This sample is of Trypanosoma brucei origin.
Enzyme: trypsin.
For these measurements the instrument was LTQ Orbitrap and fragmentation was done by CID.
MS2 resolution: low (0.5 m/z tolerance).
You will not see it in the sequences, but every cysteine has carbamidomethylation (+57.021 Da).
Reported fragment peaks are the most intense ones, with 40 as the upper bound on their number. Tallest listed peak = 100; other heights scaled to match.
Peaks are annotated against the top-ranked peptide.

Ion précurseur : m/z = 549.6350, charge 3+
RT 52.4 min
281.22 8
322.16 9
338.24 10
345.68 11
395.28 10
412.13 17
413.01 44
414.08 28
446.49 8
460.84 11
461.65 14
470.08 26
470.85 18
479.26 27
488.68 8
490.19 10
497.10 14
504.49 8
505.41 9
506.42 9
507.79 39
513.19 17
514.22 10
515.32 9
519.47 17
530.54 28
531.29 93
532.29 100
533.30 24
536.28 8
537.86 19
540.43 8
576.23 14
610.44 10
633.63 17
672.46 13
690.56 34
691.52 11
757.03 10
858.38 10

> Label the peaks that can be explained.
690.56 y7, 395.28 y8++, 519.47 y10++, 610.44 b6, 507.79 b10++, 536.28 b11++, 479.26 b9++ or b5-H2O, 576.23 y5 or y11++, 691.52 y7 isotope

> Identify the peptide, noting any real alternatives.
LGVNILFTVGGDGTQR
Match probability: 0.99

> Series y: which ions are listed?
y7, y8 and y10.

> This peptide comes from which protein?
ATP-dependent 6-phosphofructokinase (pfk, O15648), residues 188 to 203.